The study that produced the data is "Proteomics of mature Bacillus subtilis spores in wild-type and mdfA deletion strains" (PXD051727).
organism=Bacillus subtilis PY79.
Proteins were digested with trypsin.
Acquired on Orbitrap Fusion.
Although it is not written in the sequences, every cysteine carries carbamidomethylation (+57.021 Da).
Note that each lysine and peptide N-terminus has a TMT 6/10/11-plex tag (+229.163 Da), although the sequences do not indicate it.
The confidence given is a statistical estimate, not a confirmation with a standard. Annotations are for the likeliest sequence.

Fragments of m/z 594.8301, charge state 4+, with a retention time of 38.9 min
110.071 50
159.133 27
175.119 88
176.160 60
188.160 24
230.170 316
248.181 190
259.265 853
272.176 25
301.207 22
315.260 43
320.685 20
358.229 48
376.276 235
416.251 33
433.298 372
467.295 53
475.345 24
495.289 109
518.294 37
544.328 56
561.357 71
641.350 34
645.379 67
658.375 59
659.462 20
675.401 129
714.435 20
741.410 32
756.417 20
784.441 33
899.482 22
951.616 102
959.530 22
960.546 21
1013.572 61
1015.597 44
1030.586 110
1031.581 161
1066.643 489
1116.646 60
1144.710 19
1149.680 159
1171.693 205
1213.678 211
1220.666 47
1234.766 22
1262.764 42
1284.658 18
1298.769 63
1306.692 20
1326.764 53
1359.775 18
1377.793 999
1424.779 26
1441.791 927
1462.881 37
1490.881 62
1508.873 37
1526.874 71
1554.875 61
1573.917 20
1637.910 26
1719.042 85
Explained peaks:
ion	m/z
y(1) +K	376.276
y(2) +G	433.298
y(3) +Q	561.357
y(4) +N	675.401
b(1) +Q	358.229
b(2) +H	495.289
b(4) +VK	951.616
b(5) +D	1066.643
b(6) +M(ox)	1213.678
b(7) +L	1326.764
b(8) +D	1441.791
b(9) +I	1554.875
y(3)-NH3	544.328
y(4)-NH3	658.375
b(6)-CH4SO	1149.680
b(7)-CH4SO	1262.764
b(8)-CH4SO	1377.793
b(9)-CH4SO	1490.881
b(10)-CH4SO	1637.910
b(11)-H2O 2+	899.482
a(2)	467.295
a(7)	1298.769
a(9)	1526.874
immonium H	110.071
intact tag	230.170
Peptide call: QHVKDM(ox)LDIM(ox)NQGK
Certainty: very high, 99%
Monoisotopic mass: 2375.2910 Da | Error: +0.1 ppm | Share of listed intensity explained: 64% | Cleavages seen: 12 of 13 | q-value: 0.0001 | From protein: Uncharacterized protein YhfM (yhfM, O07611) | Residues: 53-66 | Residues the ladder does not order: V3-K4